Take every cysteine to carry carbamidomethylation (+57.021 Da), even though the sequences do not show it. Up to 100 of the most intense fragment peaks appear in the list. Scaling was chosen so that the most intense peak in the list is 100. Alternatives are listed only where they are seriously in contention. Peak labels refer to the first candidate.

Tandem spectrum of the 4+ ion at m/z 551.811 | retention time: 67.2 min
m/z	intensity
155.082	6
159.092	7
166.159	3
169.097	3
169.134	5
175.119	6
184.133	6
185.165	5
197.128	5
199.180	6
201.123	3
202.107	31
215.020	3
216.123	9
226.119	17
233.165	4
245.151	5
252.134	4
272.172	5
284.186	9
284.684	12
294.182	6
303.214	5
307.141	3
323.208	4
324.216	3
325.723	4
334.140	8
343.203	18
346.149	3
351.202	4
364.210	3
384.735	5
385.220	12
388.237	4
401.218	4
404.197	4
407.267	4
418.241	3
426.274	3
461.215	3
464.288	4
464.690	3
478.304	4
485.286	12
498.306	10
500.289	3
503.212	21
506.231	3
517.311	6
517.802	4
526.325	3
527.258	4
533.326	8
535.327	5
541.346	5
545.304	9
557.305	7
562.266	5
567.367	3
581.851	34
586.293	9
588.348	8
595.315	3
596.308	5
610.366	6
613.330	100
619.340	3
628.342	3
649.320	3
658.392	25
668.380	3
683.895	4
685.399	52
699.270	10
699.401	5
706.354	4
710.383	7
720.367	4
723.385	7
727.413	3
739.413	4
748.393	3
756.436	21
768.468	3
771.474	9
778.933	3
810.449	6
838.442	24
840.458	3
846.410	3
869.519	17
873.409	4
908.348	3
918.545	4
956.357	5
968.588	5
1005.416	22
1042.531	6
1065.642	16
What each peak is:
303.214,y2 +RK
418.241,y3 +D
517.311,y4 +V
588.348,y5 +A
685.399,y6 +P
343.203,y6²⁺
756.436,y7 +A
869.519,y8 +L
968.588,y9 +V
1065.642,y10 +P
533.326,y10²⁺
581.851,y11²⁺ +P
388.237,y11³⁺
610.366,y12²⁺ +G
683.895,y13²⁺ +F
385.220,b3 +RLD
498.306,b4 +L
613.330,b5 +D
710.383,b6 +P
838.442,b7 +Q
1042.531,b9 +FG
401.218,y3-NH3
739.413,y7-NH3
595.315,b5-H2O
596.308,b5-NH3
810.449,a7
155.082,int(GP)
169.097,int(AP)
169.134,int(PV-CO)
197.128,int(PV)
226.119,int(PQ)
252.134,int(GPP)
294.182,int(PPV)
351.202,int(GPPV)
407.267,int(PPVL)
478.304,int(PPVLA)
527.258,int(PQFGP)
Call: RLDLDPQFGPPVLAPAVDRK (prob. 0.99)
Molecular formula: C100H162N28O28
Theoretical neutral mass: 2203.2113 Da
Bond coverage: 16 of 19
Protein's organism: Ectocarpus siliculosus
Neutral mass: 2203.215 Da
Residues whose order the peaks leave open: R1-D3, R19-K20
Probable second peptide in the scan: ADFILEQIR, charge 2, m/z 552.81; its peaks: y1 175.119, b3 334.140, y4 545.304, y5 658.392, y6 771.474, y7 918.545

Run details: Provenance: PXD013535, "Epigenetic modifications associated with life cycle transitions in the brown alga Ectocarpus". The sample was sourced from Ectocarpus siliculosus. The sample: strain: Ec32; material: histones from isolated nuclei; extract: acid-extracted histones, SDS-PAGE gel band, protease digest. Protease for the digest: trypsin. Spectra from Q Exactive HF-X, fragmentation method HCD.